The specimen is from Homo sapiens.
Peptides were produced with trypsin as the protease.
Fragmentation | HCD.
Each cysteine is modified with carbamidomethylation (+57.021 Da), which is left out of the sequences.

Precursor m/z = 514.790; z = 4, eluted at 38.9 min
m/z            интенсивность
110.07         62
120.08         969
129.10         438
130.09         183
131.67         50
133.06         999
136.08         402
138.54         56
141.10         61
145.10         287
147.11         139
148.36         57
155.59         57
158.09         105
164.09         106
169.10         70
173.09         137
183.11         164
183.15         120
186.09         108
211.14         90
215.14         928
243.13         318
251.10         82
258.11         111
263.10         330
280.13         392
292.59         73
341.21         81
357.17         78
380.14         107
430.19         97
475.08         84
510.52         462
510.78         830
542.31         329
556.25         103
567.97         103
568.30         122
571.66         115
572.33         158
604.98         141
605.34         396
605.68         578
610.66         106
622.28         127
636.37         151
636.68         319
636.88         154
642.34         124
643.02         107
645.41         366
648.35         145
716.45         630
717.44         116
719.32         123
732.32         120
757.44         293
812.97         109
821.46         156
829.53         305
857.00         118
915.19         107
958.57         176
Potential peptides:
#1 IETAQELKNAEIALRTQK	firm
PTMs: none | Chemical formula: C88H154N26O30 | Calculated monoisotopic mass: 2055.1324 Da | Organism: Homo sapiens | Observed mass: 2055.131 Da | Stretches of unproven order: E6-L7, N9-A10, L14-Q17
Interpreted peaks: a2 (215.14), precursor-NH3(4+) iso1 (510.78), y6 (716.45), y16(3+) iso1 (605.68), precursor-NH3(4+) (510.52), y1-H2O (129.10), y16(3+) (605.34), y5 (645.41), b2 (243.13), y7 (829.53), y13(2+) (757.44), y1-NH3 (130.09), y8 (958.57), y10(2+) (572.33), y14(2+) (821.46), y11(2+) iso1 (636.88), y11(2+) (636.37), y17(3+) (648.35), y1 (147.11), y15(2+) (857.00), y15(3+) (571.66), y14-NH3(2+) (812.97), internal-ETAQ (430.19)